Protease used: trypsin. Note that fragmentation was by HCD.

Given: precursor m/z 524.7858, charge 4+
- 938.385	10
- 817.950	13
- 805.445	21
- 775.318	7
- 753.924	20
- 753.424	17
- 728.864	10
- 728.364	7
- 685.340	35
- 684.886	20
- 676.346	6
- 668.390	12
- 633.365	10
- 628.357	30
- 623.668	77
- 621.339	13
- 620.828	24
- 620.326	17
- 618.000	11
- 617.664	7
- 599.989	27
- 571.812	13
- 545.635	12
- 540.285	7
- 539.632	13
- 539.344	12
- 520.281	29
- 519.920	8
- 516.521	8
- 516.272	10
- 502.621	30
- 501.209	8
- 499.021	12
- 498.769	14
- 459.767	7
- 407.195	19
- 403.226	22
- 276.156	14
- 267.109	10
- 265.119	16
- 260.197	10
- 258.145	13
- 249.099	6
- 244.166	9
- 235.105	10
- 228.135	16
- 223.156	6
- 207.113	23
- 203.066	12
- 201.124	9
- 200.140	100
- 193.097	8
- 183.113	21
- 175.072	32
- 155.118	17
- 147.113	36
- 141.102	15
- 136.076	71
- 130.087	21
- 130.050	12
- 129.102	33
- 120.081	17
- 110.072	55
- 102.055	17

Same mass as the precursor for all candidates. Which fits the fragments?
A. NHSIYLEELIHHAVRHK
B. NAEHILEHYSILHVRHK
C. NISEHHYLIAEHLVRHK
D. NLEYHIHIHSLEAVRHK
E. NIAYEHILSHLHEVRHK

Option E. Match counts for b and y ions: 4 for A, 2 for B, 5 for C, 4 for D and 15 for E.

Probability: 99%
Marked peaks:
m/z 102.055: immonium E
m/z 110.072: immonium H
m/z 129.102: y1-H2O
m/z 130.087: y1-NH3
m/z 136.076: immonium Y
m/z 147.113: y1
m/z 183.113: int. LS-H2O
m/z 200.140: a2
m/z 201.124: int. LS
m/z 228.135: b2
m/z 249.099: int. EH-H2O
m/z 267.109: int. EH
m/z 403.226: y6 2+
m/z 459.767: y7 2+
m/z 501.209: int. AYEH
m/z 502.621: y12 3+
m/z 520.281: precursor-H2O 4+
m/z 539.344: y4
m/z 545.635: y13 3+
m/z 571.812: y9 2+
m/z 599.989: y14 3+
m/z 623.668: y15 3+
m/z 628.357: y10 2+
m/z 668.390: y5
m/z 753.424: y12 2+
m/z 753.924: y12 2+ iso1
m/z 805.445: y6
m/z 817.950: y13 2+